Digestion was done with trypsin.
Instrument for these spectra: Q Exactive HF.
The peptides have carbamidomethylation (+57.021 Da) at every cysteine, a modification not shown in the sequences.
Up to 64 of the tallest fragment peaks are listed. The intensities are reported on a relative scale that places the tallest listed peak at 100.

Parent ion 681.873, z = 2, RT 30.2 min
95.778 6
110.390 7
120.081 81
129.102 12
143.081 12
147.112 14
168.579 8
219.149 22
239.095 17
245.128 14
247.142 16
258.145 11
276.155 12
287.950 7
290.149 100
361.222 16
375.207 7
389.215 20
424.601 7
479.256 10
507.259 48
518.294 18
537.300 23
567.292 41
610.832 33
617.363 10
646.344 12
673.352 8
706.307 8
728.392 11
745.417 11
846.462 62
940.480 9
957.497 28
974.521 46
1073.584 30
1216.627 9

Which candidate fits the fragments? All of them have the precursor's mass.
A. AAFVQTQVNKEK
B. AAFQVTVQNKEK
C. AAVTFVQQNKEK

The answer is A, AAFVQTQVNKEK.

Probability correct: 0.99
Explained peaks: 147.11 = y1, 276.16 = y2, 518.29 = y4, 617.36 = y5, 745.42 = y6, 846.46 = y7, 974.52 = y8, 1073.58 = y9, 537.30 = y9 2+, 610.83 = y10 2+, 646.34 = y11 2+, 143.08 = b2, 290.15 = b3, 389.22 = b4, 1216.63 = b11, 129.10 = y1-H2O, 258.15 = y2-H2O, 728.39 = y6-NH3, 957.50 = y8-NH3, 479.26 = y8-NH3 2+, 361.22 = a4, 673.35 = precursor-NH3 2+, 219.15 = FV-CO internal, 247.14 = FV internal, 120.08 = immonium F